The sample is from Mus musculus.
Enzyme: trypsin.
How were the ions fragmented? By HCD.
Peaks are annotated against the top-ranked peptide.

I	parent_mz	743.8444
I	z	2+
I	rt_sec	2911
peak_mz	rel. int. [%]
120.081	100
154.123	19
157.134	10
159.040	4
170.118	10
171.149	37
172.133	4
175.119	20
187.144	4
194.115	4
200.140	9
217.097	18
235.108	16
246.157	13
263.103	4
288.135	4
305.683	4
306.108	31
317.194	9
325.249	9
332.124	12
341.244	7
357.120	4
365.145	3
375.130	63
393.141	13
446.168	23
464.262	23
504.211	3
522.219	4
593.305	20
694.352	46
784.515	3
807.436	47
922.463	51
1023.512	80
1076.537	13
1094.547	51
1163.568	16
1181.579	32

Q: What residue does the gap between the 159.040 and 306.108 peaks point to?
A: The spacing comes out at 147.068. That corresponds to phenylalanine (F), residue mass 147.068.

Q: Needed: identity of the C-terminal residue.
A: R, that is, arginine.

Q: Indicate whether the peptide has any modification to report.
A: Yes, it carries carbamylation on the N-terminus.

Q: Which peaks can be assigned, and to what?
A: 175.12 = y1 +R, 246.16 = y2 +A, 317.19 = y3 +A, 464.26 = y4 +F, 593.31 = y5 +E, 694.35 = y6 +T, 807.44 = y7 +L, 922.46 = y8 +D, 1023.51 = y9 +T, 1094.55 = y10 +A, 1181.58 = y11 +S, 159.04 = b1 +[Carbamyl]-D, 306.11 = b2 +F, 393.14 = b3 +S, 1076.54 = y10-H2O, 1163.57 = y11-H2O, 375.13 = b3-H2O, 446.17 = b4-H2O, 365.15 = a3, 217.10 = int FS-H2O, 235.11 = int FS, 120.08 = immonium F

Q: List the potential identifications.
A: [Carbamyl]-DFSATDLTEFAAR, 0.85

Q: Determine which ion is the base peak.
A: The peak at m/z 120.081 comes from immonium F, that is, the immonium ion of phenylalanine.

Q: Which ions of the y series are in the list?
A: y1, y2, y3, y4, y5, y6, y7, y8, y9, y10 and y11.

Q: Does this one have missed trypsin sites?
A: No site was missed.